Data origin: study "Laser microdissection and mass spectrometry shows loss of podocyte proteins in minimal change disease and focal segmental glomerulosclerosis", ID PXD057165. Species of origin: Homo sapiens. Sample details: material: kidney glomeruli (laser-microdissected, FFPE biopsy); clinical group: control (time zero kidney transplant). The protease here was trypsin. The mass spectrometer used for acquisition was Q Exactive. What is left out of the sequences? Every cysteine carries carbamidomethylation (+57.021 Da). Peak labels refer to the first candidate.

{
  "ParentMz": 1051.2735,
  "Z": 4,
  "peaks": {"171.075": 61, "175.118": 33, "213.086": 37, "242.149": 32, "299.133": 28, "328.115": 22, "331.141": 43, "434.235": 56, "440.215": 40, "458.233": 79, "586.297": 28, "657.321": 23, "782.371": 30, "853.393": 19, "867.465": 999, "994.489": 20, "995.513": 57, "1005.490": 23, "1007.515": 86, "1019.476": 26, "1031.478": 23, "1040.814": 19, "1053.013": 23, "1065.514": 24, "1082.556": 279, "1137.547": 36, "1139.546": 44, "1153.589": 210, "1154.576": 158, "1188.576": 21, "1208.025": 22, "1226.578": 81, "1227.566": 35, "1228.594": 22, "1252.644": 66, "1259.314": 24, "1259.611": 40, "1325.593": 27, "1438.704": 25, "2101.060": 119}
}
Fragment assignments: 175.12 [y1 +R] | 458.23 [y4 +GPE] | 586.30 [y5 +Q] | 867.47 [y8 +PAL] | 434.24 [y8(2+)] | 995.51 [y9 +Q] | 1082.56 [y10 +S] | 1153.59 [y11 +A] | 1252.64 [y12 +V] | 1139.55 [b11] | 1226.58 [b12 +S] | 440.22 [y4-18] | 1065.51 [y10-17] | 782.37 [b7-18] | 213.09 [internal-DP] | 242.15 [internal-QI] | 328.12 [internal-DPD]
Suggested sequence: YTLSYTAGPQGSPLSDPDVQITGNNIM(ox)LVASQPALQGPER
Chance of being right: 90%
Elemental formula: C182H289N49O63S | Mass error: +0.3 ppm | Share of listed intensity explained: 70% | Bonds covered: 10 of 39 | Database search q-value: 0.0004 | Protein: Basement membrane-specific heparan sulfate proteoglycan core protein (HSPG2, P98160) | Order taken from the database: Y1-G11, P13-L28, P33-L35, G37-E39